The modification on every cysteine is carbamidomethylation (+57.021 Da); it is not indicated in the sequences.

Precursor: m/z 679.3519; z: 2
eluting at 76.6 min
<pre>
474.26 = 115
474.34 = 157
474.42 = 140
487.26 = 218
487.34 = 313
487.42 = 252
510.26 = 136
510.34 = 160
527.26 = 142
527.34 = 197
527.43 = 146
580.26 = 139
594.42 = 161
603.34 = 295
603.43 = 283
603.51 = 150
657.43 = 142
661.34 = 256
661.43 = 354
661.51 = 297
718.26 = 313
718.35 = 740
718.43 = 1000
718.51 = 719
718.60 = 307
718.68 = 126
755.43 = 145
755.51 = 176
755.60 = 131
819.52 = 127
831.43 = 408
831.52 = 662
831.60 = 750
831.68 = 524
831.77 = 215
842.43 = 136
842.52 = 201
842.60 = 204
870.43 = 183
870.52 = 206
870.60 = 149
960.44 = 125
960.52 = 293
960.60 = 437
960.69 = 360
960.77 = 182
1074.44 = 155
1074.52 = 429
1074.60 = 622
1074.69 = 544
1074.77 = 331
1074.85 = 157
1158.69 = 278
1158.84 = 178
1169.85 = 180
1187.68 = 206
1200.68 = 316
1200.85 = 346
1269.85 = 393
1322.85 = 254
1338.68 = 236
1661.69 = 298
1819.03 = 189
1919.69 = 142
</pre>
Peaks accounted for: y4 (474.34), b5-NH3 (510.34), b5 (527.34), y10(2+) (594.42), y5 (603.34), y6 (718.43), b7 (755.51), y7 (831.60), y8 (960.60), y9 (1074.60), y10 (1187.68)
Sequence: IGINEIDEAIDR 90%
Mods: none
Chemical formula: C57H96N16O22
Bond coverage: 7 of 11
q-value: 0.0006
Protein match: ATP-dependent zinc metalloprotease FtsH (ftsH, A0AAE2EIY8)
Residues: 396-407
Residues whose order the peaks leave open: I1-G2, A9-R12

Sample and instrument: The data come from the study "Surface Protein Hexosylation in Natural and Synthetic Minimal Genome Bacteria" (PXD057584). The study's record names Mycoplasmoides genitalium G37 and Mycoplasma mycoides subsp. capri str. GM12. Recorded for this sample: strain: JCVI-Syn3A; material: membrane-enriched cell fraction; genotype: synthetic minimal genome; medium: SP4 medium with 3 mg/mL maltose; time: stationary phase; extract: trypsin/Lys-C digest, C18 cleanup. Digested with trypsin. Measurements were performed with LTQ Orbitrap Velos Pro as the instrument. Fragment tolerance: 0.5 m/z.